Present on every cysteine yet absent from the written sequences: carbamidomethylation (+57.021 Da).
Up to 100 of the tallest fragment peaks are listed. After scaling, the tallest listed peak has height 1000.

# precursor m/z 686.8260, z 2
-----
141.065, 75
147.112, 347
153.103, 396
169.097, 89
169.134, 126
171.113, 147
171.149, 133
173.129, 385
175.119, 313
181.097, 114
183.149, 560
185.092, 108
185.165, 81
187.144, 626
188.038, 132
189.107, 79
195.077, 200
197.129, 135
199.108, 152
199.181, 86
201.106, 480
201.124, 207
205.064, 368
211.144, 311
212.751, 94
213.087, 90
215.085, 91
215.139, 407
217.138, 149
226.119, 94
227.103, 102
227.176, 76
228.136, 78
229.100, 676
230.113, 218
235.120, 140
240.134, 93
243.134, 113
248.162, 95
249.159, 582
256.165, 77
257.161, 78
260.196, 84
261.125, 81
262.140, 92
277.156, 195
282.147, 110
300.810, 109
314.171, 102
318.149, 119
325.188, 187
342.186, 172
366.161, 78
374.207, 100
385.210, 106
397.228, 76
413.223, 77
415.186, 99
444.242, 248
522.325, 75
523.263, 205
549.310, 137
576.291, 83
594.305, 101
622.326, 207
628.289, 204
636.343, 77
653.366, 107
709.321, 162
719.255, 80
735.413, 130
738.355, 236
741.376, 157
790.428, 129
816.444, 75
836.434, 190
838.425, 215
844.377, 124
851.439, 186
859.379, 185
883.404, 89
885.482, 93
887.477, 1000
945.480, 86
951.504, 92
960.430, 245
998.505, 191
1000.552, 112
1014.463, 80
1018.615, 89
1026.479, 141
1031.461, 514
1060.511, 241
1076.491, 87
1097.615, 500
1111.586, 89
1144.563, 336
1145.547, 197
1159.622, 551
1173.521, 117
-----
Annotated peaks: y1 +R = 175.119; y7 = 859.379; y8 +T = 960.430; y9 +A = 1031.461; y10 +I = 1144.563; b2 +PM = 229.100; b3 +I = 342.186; b4 +A = 413.223; a2 = 201.106
Possible peptides: {"PMIATSTSMFMR": "70%", "anything else": "30%"}
Neutral mass: 1371.637 Da

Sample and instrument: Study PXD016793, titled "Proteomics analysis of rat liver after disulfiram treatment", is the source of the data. Material from Rattus norvegicus was analysed. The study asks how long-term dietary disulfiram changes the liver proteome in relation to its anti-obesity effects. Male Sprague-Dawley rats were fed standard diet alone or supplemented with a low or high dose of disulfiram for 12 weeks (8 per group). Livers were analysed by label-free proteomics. The protein sample was treated with trypsin for digestion. Tandem mass spectra were obtained on Q Exactive by means of HCD fragmentation.